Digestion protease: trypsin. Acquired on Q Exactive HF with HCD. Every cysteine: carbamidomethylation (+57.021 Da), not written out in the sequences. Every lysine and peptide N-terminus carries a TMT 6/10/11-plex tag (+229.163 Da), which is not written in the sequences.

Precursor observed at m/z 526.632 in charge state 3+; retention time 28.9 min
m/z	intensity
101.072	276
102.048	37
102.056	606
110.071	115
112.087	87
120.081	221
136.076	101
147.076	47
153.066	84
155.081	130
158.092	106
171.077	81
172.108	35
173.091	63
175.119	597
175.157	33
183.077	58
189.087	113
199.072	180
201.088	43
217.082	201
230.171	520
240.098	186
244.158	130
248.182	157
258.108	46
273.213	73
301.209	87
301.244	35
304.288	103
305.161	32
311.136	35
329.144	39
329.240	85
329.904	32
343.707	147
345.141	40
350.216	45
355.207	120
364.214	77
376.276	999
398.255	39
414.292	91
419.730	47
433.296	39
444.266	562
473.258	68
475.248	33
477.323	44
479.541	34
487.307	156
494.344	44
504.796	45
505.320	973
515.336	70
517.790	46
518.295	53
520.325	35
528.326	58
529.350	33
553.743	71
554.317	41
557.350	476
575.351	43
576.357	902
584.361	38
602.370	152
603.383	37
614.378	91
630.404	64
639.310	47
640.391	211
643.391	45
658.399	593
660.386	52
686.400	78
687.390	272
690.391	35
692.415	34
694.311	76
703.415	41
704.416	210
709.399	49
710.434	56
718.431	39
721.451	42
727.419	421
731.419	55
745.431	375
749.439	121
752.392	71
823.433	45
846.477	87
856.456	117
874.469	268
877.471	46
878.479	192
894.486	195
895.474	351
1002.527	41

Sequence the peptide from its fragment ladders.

The 3+ precursor at m/z 526.632 corresponds to a neutral mass of 1576.874 Da.

y series read C-terminus first; origin at water plus a proton (19.018):
y1 376.276: +357.258 = K(+229.16)
y2 505.320: +129.044 = E
y3 576.357: +71.037 = A
y4 704.416: +128.059 = Q
Last y -> MH+ (whole peptide): 873.47 = a stretch of undetermined residues

Series: b; read from: N-terminus; start: a proton (1.007):
b1 329.240: +328.233 = V with the terminal +229.16
b2 444.266: +115.026 = D
b3 557.350: +113.084 = L/I
b4 658.399: +101.049 = T
b5 745.431: +87.032 = S
b6 874.469: +129.038 = E
b7 1002.527: +128.058 = Q
Step from the last b ion to MH+ less water: 557.34 = a stretch of undetermined residues

Peptide matched to the spectrum: VDLTSEQAEK, computed mass 1576.871 Da. These steps cannot tell L from I.

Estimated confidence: confident, 99%
What each peak is: 101.072 -> immonium Q, 102.056 -> immonium E, 171.077 -> int(TS-H2O), 173.091 -> int(AE-CO), 183.077 -> int(AE-H2O), 189.087 -> int(TS), 199.072 -> int(SE-H2O), 201.088 -> int(AE), 217.082 -> int(SE), 230.171 -> intact tag, 240.098 -> int(EQ-H2O), 244.158 -> y2-H2O 2+, 258.108 -> int(EQ), 301.244 -> a1, 311.136 -> int(EQA-H2O), 329.144 -> int(EQA), 329.240 -> b1, 343.707 -> y4-H2O 2+, 345.141 -> int(SEQ), 376.276 -> y1, 444.266 -> b2, 487.307 -> y2-H2O, 505.320 -> y2, 529.350 -> a3, 557.350 -> b3, 576.357 -> y3, 630.404 -> a4, 640.391 -> b4-H2O, 658.399 -> b4, 686.400 -> y4-H2O, 687.390 -> y4-NH3, 704.416 -> y4, 727.419 -> b5-H2O, 745.431 -> b5, 846.477 -> a6, 856.456 -> b6-H2O, 874.469 -> b6, 1002.527 -> b7